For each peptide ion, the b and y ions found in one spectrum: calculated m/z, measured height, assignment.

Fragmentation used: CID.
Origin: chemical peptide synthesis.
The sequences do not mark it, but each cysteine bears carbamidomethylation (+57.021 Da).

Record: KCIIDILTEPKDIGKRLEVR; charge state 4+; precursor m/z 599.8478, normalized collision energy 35
175.119: I = 36 y1
202.119: I = 5 y3²⁺
224.810: I = 7 y5³⁺
258.154: I = 11 b4²⁺
267.508: I = 13 y6³⁺
274.187: I = 179 y2
286.515: I = 13 y7³⁺
289.133: I = 23 b2
324.210: I = 23 y8³⁺
336.711: I = 13 y5²⁺
362.552: I = 10 y9³⁺
372.210: I = 20 b6²⁺
402.217: I = 44 b3
403.230: I = 17 y3
405.251: I = 15 y10³⁺
429.269: I = 40 y7²⁺
437.602: I = 91 y11³⁺
437.916: I = 43 b11³⁺
476.259: I = 25 b12³⁺
479.276: I = 34 b8²⁺
480.616: I = 25 y12³⁺
485.811: I = 999 y8²⁺
514.298: I = 103 y13³⁺
515.301: I = 52 b4
516.314: I = 63 y4
543.325: I = 103 y9²⁺
543.797: I = 103 b9²⁺
551.993: I = 107 y14³⁺
575.659: I = 92 b15³⁺
589.688: I = 157 y15³⁺
592.323: I = 43 b10²⁺
607.372: I = 17 y10²⁺
628.030: I = 89 y16³⁺
630.328: I = 61 b5
655.899: I = 244 y11²⁺
656.371: I = 268 b11²⁺
665.725: I = 232 y17³⁺
672.415: I = 60 y5
703.419: I = 227 y18³⁺
708.401: I = 325 b18³⁺
713.884: I = 527 b12²⁺
720.420: I = 126 y12²⁺
741.424: I = 85 b19³⁺
743.412: I = 118 b6
756.763: I = 769 y19³⁺
770.944: I = 389 y13²⁺
800.510: I = 45 y6
827.486: I = 179 y14²⁺
856.496: I = 75 b7
857.532: I = 48 y7
884.028: I = 77 y15²⁺
941.541: I = 139 y16²⁺
957.544: I = 25 b8
970.616: I = 24 y8
997.577: I = 122 b17²⁺
998.083: I = 122 y17²⁺
1054.625: I = 4 y18²⁺
1085.643: I = 10 y9
1086.586: I = 35 b9
1111.632: I = 1 b19²⁺
1134.641: I = 1 y19²⁺
1183.639: I = 1 b10
1213.738: I = 1 y10
1310.790: I = 1 y11
1311.734: I = 1 b11
1439.833: I = 1 y12
1724.962: I = 1 b15

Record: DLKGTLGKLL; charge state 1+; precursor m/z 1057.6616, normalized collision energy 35
357.213: I = 10 b3
373.281: I = 12 y3
414.235: I = 16 b4
430.302: I = 21 y4
515.282: I = 47 b5
543.386: I = 39 y5
628.366: I = 253 b6
644.434: I = 32 y6
685.388: I = 126 b7
701.456: I = 212 y7
813.483: I = 802 b8
829.551: I = 182 y8
926.567: I = 999 b9
942.635: I = 461 y9

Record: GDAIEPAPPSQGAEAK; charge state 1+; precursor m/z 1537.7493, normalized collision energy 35
475.251: I = 7 y5
486.219: I = 1 b5
583.272: I = 5 b6
603.310: I = 10 y6
654.309: I = 10 b7
690.342: I = 49 y7
751.362: I = 5 b8
787.394: I = 57 y8
848.415: I = 11 b9
884.447: I = 999 y9
935.447: I = 11 b10
955.484: I = 44 y10
1052.537: I = 564 y11
1063.505: I = 51 b11
1120.527: I = 11 b12
1181.580: I = 109 y12
1191.564: I = 29 b13
1294.664: I = 44 y13
1320.607: I = 93 b14
1365.701: I = 637 y14
1391.644: I = 79 b15
1480.728: I = 3 y15

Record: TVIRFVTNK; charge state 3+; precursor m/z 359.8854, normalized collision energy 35
131.081: I = 1 y2²⁺
147.113: I = 2 y1
181.605: I = 1 y3²⁺
201.123: I = 109 b2
231.140: I = 1 y4²⁺
235.658: I = 3 b4²⁺
261.156: I = 1 y2
304.674: I = 1 y5²⁺
309.192: I = 3 b5²⁺
314.207: I = 1 b3
362.203: I = 1 y3
382.724: I = 12 y6²⁺
409.250: I = 1 b7²⁺
439.266: I = 999 y7²⁺
461.272: I = 3 y4
466.272: I = 1 b8²⁺
470.309: I = 1 b4
488.801: I = 61 y8²⁺
608.340: I = 2 y5
617.377: I = 2 b5
716.445: I = 1 b6
764.441: I = 1 y6
817.493: I = 1 b7

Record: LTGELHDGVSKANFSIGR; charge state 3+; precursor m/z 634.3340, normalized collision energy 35
215.139: I = 80 b2
232.140: I = 36 y2
272.160: I = 21 b3
290.166: I = 9 y5²⁺
326.177: I = 11 b6²⁺
345.224: I = 51 y3
347.188: I = 15 y6²⁺
382.706: I = 38 y7²⁺
383.690: I = 50 b7²⁺
401.203: I = 81 b4
412.201: I = 20 b8²⁺
432.257: I = 192 y4
446.754: I = 140 y8²⁺
490.270: I = 164 y9²⁺
505.251: I = 64 b10²⁺
514.287: I = 58 b5
568.315: I = 534 y11²⁺
569.299: I = 195 b11²⁺
579.325: I = 204 y5
604.817: I = 183 b12²⁺
625.828: I = 791 y12²⁺
651.346: I = 88 b6
661.839: I = 100 b13²⁺
693.368: I = 308 y6
694.357: I = 999 y13²⁺
735.373: I = 125 b14²⁺
750.900: I = 672 y14²⁺
764.405: I = 353 y7
766.373: I = 236 b7
778.889: I = 45 b15²⁺
815.421: I = 214 y15²⁺
823.394: I = 33 b8
835.431: I = 186 b16²⁺
863.942: I = 37 b17²⁺
892.500: I = 57 y8
922.463: I = 176 b9
979.532: I = 55 y9
1009.495: I = 80 b10
1135.622: I = 38 y11
1137.590: I = 40 b11
1250.649: I = 17 y12
1322.670: I = 2 b13
1387.708: I = 1 y13
1500.792: I = 1 y14

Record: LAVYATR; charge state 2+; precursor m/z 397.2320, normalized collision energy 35
175.119: I = 9 y1
185.128: I = 420 b2
276.167: I = 44 y2
284.197: I = 200 b3
305.171: I = 269 y5²⁺
340.690: I = 6 y6²⁺
347.204: I = 185 y3
447.260: I = 57 b4
510.267: I = 628 y4
518.297: I = 27 b5
609.336: I = 999 y5
619.345: I = 6 b6
680.373: I = 83 y6

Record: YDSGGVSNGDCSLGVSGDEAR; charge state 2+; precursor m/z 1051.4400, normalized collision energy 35
366.130: I = 8 b3
375.199: I = 122 y3
423.151: I = 3 b4
480.173: I = 15 b5
490.226: I = 39 y4
547.247: I = 171 y5
579.241: I = 77 b6
633.275: I = 7 y12²⁺
634.279: I = 999 y6
661.786: I = 4 y13²⁺
666.273: I = 46 b7
733.348: I = 161 y7
762.323: I = 45 y15²⁺
780.316: I = 36 b8
790.369: I = 823 y8
837.337: I = 13 b9
868.879: I = 57 y18²⁺
903.453: I = 257 y9
912.395: I = 259 y19²⁺
952.364: I = 181 b10
969.908: I = 13 y20²⁺
990.485: I = 206 y10
1112.395: I = 37 b11
1150.516: I = 329 y11
1199.427: I = 35 b12
1265.543: I = 90 y12
1312.511: I = 106 b13
1322.564: I = 336 y13
1369.532: I = 28 b14
1436.607: I = 154 y14
1468.601: I = 211 b15
1523.639: I = 394 y15
1555.633: I = 49 b16
1612.654: I = 3 b17
1622.708: I = 23 y16
1679.729: I = 11 y17
1727.681: I = 38 b18
1736.750: I = 5 y18
1856.724: I = 21 b19
1927.761: I = 15 b20

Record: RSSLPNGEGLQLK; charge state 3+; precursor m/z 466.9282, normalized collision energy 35
147.113: I = 30 y1
166.090: I = 1 b3²⁺
194.631: I = 1 y3²⁺
222.632: I = 6 b4²⁺
244.140: I = 8 b2
251.173: I = 35 y4²⁺
260.197: I = 107 y2
271.158: I = 51 b5²⁺
279.684: I = 66 y5²⁺
328.180: I = 47 b6²⁺
331.172: I = 19 b3
344.205: I = 52 y6²⁺
356.690: I = 91 b7²⁺
372.716: I = 82 y7²⁺
388.255: I = 131 y3
421.212: I = 357 b8²⁺
429.738: I = 6 y8²⁺
444.257: I = 758 b4
449.723: I = 52 b9²⁺
478.264: I = 324 y9²⁺
501.340: I = 80 y4
506.265: I = 82 b10²⁺
541.309: I = 14 b5
558.361: I = 999 y5
570.294: I = 44 b11²⁺
578.322: I = 5 y11²⁺
626.836: I = 113 b12²⁺
655.352: I = 66 b6
687.404: I = 117 y6
712.374: I = 21 b7
744.425: I = 85 y7
841.416: I = 11 b8
858.468: I = 24 y8
898.438: I = 6 b9
955.521: I = 2 y9
1011.522: I = 1 b10
1139.580: I = 1 b11
1155.637: I = 1 y11

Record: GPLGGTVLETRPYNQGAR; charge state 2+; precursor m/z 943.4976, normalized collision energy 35
268.166: I = 9 b3
303.178: I = 19 y3
325.187: I = 25 b4
382.208: I = 33 b5
431.236: I = 54 y4
483.256: I = 34 b6
531.776: I = 270 y9²⁺
541.304: I = 13 b11²⁺
545.279: I = 49 y5
582.325: I = 42 b7
589.830: I = 11 b12²⁺
596.297: I = 30 y10²⁺
652.839: I = 48 y11²⁺
671.362: I = 7 b13²⁺
695.409: I = 38 b8
702.373: I = 93 y12²⁺
708.342: I = 47 y6
728.383: I = 25 b14²⁺
752.897: I = 29 y13²⁺
781.408: I = 105 y14²⁺
792.412: I = 37 b15²⁺
805.395: I = 999 y7
809.918: I = 314 y15²⁺
820.923: I = 22 b16²⁺
824.451: I = 137 b9
856.442: I = 28 b17²⁺
866.460: I = 204 y16²⁺
914.987: I = 73 y17²⁺
925.499: I = 477 b10
961.496: I = 19 y8
1062.544: I = 710 y9
1081.600: I = 394 b11
1178.653: I = 4 b12
1191.587: I = 32 y10
1304.671: I = 21 y11
1341.716: I = 45 b13
1403.739: I = 12 y12
1455.759: I = 72 b14
1504.787: I = 6 y13
1561.808: I = 6 y14
1583.818: I = 43 b15
1618.830: I = 5 y15
1640.839: I = 17 b16
1711.876: I = 140 b17
1731.914: I = 45 y16
1828.966: I = 1 y17

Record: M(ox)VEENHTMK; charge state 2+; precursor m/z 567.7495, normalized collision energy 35
247.111: I = 186 b2
258.634: I = 6 y4²⁺
278.153: I = 87 y2
376.154: I = 208 b3
379.201: I = 165 y3
380.176: I = 23 y6²⁺
429.177: I = 34 b7²⁺
444.698: I = 93 y7²⁺
494.232: I = 59 y8²⁺
494.697: I = 59 b8²⁺
505.196: I = 76 b4
516.260: I = 133 y4
619.239: I = 37 b5
630.303: I = 233 y5
756.298: I = 142 b6
759.345: I = 392 y6
857.346: I = 135 b7
888.388: I = 999 y7
987.456: I = 72 y8
988.386: I = 255 b8

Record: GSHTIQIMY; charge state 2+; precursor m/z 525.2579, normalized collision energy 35
182.081: I = 504 y1
282.120: I = 4 b3
313.122: I = 275 y2
369.201: I = 65 b7²⁺
383.167: I = 15 b4
426.206: I = 212 y3
434.721: I = 999 b8²⁺
453.231: I = 9 y7²⁺
496.251: I = 50 b5
554.264: I = 62 y4
624.310: I = 120 b6
667.348: I = 31 y5
737.394: I = 431 b7
768.396: I = 5 y6
868.435: I = 880 b8

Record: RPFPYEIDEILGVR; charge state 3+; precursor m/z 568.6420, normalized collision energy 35
175.119: I = 33 y1
201.118: I = 1 b3²⁺
222.650: I = 1 y4²⁺
249.645: I = 2 b4²⁺
254.161: I = 31 b2
274.187: I = 49 y2
279.192: I = 8 y5²⁺
331.176: I = 554 b5²⁺
331.209: I = 554 y3
343.713: I = 4 y6²⁺
395.698: I = 27 b6²⁺
401.227: I = 34 y7²⁺
401.230: I = 34 b3
444.293: I = 260 y4
452.240: I = 95 b7²⁺
457.769: I = 33 y8²⁺
498.282: I = 1 b4
509.753: I = 58 b8²⁺
522.290: I = 4 y9²⁺
557.377: I = 81 y5
574.275: I = 33 b9²⁺
630.817: I = 293 b10²⁺
652.348: I = 4 y11²⁺
661.346: I = 11 b5
686.420: I = 53 y6
687.359: I = 999 b11²⁺
715.869: I = 180 b12²⁺
725.882: I = 31 y12²⁺
765.404: I = 194 b13²⁺
774.409: I = 1 y13²⁺
790.388: I = 80 b6
801.446: I = 80 y7
903.472: I = 32 b7
914.531: I = 15 y8
1018.499: I = 12 b8
1043.573: I = 2 y9
1147.542: I = 32 b9
1206.636: I = 1 y10
1260.626: I = 20 b10
1373.710: I = 1 b11
1430.731: I = 1 b12

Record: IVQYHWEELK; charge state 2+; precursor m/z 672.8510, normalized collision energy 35
213.160: I = 81 b2
260.197: I = 249 y2
321.174: I = 1 b5²⁺
341.218: I = 203 b3
389.239: I = 88 y3
414.214: I = 14 b6²⁺
421.214: I = 51 y6²⁺
478.735: I = 8 b7²⁺
502.745: I = 59 y7²⁺
504.282: I = 81 b4
518.282: I = 173 y4
543.256: I = 34 b8²⁺
566.775: I = 443 y8²⁺
599.798: I = 35 b9²⁺
616.309: I = 780 y9²⁺
641.341: I = 436 b5
704.361: I = 581 y5
827.420: I = 173 b6
841.420: I = 776 y6
956.462: I = 233 b7
1004.484: I = 999 y7
1085.505: I = 721 b8
1132.542: I = 677 y8
1198.589: I = 325 b9
1231.611: I = 29 y9

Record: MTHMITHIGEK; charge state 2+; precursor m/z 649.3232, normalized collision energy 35
233.095: I = 21 b2
276.155: I = 22 y2
292.164: I = 3 y5²⁺
333.177: I = 73 y3
358.167: I = 8 b6²⁺
370.154: I = 160 b3
399.229: I = 8 y7²⁺
426.696: I = 8 b7²⁺
446.261: I = 86 y4
464.750: I = 7 y8²⁺
483.238: I = 24 b8²⁺
501.195: I = 135 b4
533.279: I = 999 y9²⁺
576.270: I = 117 b10²⁺
583.320: I = 162 y5
614.279: I = 203 b5
684.367: I = 280 y6
715.327: I = 42 b6
797.452: I = 404 y7
852.385: I = 34 b7
928.492: I = 390 y8
965.470: I = 120 b8
1022.491: I = 34 b9
1065.551: I = 46 y9
1151.534: I = 106 b10
1166.599: I = 21 y10